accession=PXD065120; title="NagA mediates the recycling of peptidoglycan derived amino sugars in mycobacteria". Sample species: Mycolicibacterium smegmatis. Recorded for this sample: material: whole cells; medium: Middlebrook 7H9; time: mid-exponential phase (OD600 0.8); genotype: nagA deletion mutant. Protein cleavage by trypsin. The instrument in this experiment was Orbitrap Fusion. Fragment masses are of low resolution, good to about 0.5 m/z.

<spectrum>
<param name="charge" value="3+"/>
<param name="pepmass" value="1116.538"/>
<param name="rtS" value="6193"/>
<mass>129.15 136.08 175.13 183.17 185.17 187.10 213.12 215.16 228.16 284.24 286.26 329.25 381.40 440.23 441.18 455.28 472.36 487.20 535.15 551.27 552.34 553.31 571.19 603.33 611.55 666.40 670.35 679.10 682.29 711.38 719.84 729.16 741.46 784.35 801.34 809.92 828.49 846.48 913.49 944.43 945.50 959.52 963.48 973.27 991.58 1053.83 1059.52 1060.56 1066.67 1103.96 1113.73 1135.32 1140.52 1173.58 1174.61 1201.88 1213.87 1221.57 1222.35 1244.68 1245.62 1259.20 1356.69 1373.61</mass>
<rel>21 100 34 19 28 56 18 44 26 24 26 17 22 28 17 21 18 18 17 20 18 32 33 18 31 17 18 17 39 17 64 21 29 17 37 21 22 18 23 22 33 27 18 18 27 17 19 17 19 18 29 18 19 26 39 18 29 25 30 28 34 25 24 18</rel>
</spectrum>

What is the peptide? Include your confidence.
RLEGDGISYTEFSYMLLQANDYVELHQR
Certainty: 0.99

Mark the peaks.
129.15 a1
136.08 immonium Y
175.13 y1
286.26 b5²⁺ or y2-NH3
440.23 y3
553.31 y4
571.19 b5
611.55 b11²⁺
682.29 y5
741.46 b7
809.92 b14²⁺
828.49 b8
944.43 y7
963.48 a9
991.58 b9
1059.52 y8
1173.58 y9
1221.57 b11
1244.68 y10